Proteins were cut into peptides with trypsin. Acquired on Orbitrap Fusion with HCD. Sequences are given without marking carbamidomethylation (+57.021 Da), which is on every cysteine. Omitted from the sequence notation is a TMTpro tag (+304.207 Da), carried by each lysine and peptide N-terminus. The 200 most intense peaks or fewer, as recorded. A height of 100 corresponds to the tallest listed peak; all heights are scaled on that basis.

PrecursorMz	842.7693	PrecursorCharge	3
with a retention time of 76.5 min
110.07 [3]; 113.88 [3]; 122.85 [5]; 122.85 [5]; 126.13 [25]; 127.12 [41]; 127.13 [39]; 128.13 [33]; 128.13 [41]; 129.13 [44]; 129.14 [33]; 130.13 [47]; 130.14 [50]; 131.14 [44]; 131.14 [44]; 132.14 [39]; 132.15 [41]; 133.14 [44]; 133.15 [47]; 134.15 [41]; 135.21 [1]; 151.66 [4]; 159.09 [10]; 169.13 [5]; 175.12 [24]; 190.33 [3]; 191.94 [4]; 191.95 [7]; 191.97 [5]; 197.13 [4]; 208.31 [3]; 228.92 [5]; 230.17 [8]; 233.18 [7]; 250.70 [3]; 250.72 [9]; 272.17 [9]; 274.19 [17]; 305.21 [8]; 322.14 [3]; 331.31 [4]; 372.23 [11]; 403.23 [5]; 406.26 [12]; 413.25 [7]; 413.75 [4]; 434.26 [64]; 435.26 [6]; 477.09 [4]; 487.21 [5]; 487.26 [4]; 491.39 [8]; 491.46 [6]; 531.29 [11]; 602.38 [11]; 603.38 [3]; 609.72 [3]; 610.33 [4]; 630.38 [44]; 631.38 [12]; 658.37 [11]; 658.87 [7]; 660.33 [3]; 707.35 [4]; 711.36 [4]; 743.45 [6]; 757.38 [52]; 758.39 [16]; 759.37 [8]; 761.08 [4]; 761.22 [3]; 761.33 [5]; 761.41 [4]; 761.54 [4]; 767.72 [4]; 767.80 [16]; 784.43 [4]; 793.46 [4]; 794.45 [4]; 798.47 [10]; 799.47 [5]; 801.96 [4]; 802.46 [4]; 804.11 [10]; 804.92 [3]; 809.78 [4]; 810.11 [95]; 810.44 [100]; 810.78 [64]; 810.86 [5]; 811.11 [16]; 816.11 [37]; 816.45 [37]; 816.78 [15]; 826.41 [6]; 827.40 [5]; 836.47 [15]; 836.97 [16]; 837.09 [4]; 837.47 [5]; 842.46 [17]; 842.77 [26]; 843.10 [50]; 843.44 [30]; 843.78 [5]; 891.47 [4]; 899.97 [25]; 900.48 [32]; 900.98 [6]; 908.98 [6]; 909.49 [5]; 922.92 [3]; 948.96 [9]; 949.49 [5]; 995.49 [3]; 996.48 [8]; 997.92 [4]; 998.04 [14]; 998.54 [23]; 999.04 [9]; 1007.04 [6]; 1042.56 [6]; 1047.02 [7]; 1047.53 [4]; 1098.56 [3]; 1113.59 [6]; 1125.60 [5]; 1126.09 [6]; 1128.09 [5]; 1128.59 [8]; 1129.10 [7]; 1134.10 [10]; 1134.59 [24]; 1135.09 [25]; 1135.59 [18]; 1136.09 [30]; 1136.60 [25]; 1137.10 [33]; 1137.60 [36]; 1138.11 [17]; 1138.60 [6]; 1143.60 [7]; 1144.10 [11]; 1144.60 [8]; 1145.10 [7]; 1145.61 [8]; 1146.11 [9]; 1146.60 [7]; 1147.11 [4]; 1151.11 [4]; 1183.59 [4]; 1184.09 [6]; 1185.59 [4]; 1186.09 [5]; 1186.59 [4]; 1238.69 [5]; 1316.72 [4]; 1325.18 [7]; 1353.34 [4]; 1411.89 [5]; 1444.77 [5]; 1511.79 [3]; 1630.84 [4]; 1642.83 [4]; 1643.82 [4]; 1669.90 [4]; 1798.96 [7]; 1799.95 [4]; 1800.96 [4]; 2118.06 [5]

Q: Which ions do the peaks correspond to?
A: 175.12: y1 +R | 274.19: y2 +V | 403.23: y3 +E | 531.29: y4 +Q | 660.33: y5 +E | 757.38: y6 +P | 707.35: y9 2+ +GKS(ph) | 948.96: y13 2+ | 1047.02: y15 2+ +PV | 434.26: b1 +E | 630.38: b3 +PV | 798.47: b5 +PA | 1113.59: b7 +WE | 801.96: b9 2+ +GK | 826.41: y7-H3PO4 | 658.37: y9-H3PO4 2+ | 1444.77: y10-H3PO4 | 1630.84: y11-H3PO4 | 1798.96: y13-H3PO4 | 899.97: y13-H3PO4 2+ | 998.04: y15-H3PO4 2+ | 793.46: b9-NH3 2+ | 836.47: b10-H3PO4 2+ | 406.26: a1 | 602.38: a3 | 810.11: p-H3PO4 3+ | 837.09: p-NH3 3+ | 842.77: p 3+ | 169.13: internal PV-CO | 197.13: internal PV | 159.09: imm(W) | 305.21: tag ion | 126.13: reporter ion | 127.12: reporter ion | 127.13: reporter ion | 128.13: reporter ion | 128.13: reporter ion | 129.13: reporter ion | 129.14: reporter ion | 130.13: reporter ion | 130.14: reporter ion | 131.14: reporter ion | 131.14: reporter ion | 132.14: reporter ion | 132.15: reporter ion | 133.14: reporter ion | 133.15: reporter ion | 134.15: reporter ion | 435.26: b1 isotope | 603.38: a3 isotope | 631.38: b3 isotope | 658.87: y9-H3PO4 2+ isotope | 758.39: y6 isotope | 799.47: b5 isotope | 802.46: b9 2+ isotope | 810.44: p-H3PO4 3+ isotope | 810.78: p-H3PO4 3+ 2nd isotope | 811.11: p-H3PO4 3+ 3rd isotope | 827.40: y7-H3PO4 isotope | 836.97: b10-H3PO4 2+ isotope | 837.47: b10-H3PO4 2+ 2nd isotope | 843.10: p 3+ isotope | 843.44: p 3+ 2nd isotope | 843.78: p 3+ 3rd isotope | 900.48: y13-H3PO4 2+ isotope | 900.98: y13-H3PO4 2+ 2nd isotope | 998.54: y15-H3PO4 2+ isotope | 999.04: y15-H3PO4 2+ 2nd isotope | 1047.53: y15 2+ isotope | 1799.95: y13-H3PO4 isotope | 1800.96: y13-H3PO4 2nd isotope

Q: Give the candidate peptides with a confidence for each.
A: EPVPAWEGKS(ph)PEQEVR (99%)

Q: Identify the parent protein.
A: Microtubule-associated protein 1A (Map1a, Q9QYR6), residues 1639 to 1654.

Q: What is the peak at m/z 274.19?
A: You are looking at y2 at m/z 274.19, which corresponds to the last 2 residues (VR), charge 1+.